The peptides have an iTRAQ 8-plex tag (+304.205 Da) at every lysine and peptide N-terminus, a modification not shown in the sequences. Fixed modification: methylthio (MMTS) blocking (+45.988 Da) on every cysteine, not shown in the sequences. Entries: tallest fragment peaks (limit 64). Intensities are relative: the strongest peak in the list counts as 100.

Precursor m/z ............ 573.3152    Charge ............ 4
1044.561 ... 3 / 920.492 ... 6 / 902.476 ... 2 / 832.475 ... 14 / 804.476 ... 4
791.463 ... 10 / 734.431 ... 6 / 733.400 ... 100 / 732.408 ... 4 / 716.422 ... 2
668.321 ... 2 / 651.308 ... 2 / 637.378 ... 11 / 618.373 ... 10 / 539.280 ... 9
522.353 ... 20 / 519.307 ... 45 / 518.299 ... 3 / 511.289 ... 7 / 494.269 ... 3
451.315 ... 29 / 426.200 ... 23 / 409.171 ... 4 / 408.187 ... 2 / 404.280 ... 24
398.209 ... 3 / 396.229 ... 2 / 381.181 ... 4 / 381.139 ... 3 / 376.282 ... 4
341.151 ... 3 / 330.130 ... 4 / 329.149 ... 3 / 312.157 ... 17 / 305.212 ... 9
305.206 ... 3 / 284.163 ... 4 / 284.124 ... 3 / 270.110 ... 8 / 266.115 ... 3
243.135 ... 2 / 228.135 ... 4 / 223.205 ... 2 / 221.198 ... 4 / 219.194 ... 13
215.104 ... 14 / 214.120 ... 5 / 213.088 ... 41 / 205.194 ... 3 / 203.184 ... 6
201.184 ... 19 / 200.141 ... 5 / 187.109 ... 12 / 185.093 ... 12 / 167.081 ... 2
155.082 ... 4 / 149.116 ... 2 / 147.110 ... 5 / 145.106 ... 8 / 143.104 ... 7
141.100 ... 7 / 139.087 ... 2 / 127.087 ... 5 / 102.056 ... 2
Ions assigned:
y1: 451.315
y2: 522.353
y3: 637.378
y4: 734.431
y5: 791.463
y5++: 396.229
y6: 920.492
b1: 404.280
b2: 519.307
b3: 618.373
b4: 733.400
b5: 832.475
y4-H2O: 716.422
y6-H2O: 902.476
a1: 376.282
a5: 804.476
internal-GP-CO: 127.087
internal-GP: 155.082
internal-NI-CO: 200.141
internal-NI: 228.135
internal-IE: 243.135
internal-EGP-H2O: 266.115
internal-EGP: 284.124
internal-DVD: 330.130
internal-PDVNI: 539.280
internal-PDVNIE: 668.321
intact tag: 305.212
Match: VDVDVPDVNIEGPDAK (very strong, 99%)
Formula: C86[13C]14H164N24[15N]2O34
Precursor mass error: +0.1 ppm
Bonds covered: 11 of 15
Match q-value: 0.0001

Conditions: Organism of origin: Homo sapiens. Sample details: strain: Calu-3; material: cells. Digest: trypsin. The data come from TripleTOF 5600.